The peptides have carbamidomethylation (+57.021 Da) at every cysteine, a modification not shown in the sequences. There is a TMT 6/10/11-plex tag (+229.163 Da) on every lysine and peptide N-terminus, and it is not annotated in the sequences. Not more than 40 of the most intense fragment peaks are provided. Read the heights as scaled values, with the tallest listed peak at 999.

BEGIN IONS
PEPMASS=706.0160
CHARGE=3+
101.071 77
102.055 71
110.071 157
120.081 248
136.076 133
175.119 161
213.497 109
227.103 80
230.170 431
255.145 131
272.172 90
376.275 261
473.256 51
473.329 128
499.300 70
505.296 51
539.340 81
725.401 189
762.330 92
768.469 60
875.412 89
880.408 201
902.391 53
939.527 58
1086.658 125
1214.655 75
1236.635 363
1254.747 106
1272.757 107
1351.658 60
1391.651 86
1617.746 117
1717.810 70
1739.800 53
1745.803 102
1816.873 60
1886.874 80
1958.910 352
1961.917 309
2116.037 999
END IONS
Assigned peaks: {"y1 +R": 175.119, "y2 +P": 272.172, "y4 +QV": 499.300, "y6 +PE": 725.401, "y10": 1214.655, "y11 +D[+21.9819]": 1351.658, "y14 +QME": 1739.800, "b2 +FQ": 505.296, "b5 +MED[+21.9819]": 902.391, "b9": 1391.651, "b11 +PE": 1617.746, "b12 +Q": 1745.803, "y2-NH3": 255.145, "a12": 1717.810, "precursor": 2116.037, "immonium Q": 101.071, "immonium E": 102.055, "immonium F": 120.081, "immonium Y": 136.076, "intact tag": 230.170}
Peptide call: FQMEDLVYNPEQVPR with a sodium ion in place of a proton (+21.982 Da); the site is not settled 90%
From protein: Alpha-2-macroglobulin-like protein 1 (A2ML1, A8K2U0)
Location: 419-433

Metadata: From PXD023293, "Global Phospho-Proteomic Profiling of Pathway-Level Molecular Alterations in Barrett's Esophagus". The biological source of the sample is Homo sapiens. The sample: material: esophageal biopsy; multiplexed: Barrett's esophagus, paired adjacent normal and non-Barrett's control biopsies. Digestion: trypsin. Mass spectrometer: Q Exactive HF-X. Peaks come from MaxQuant's processed lists, in which most multiply charged fragments are given as 1+.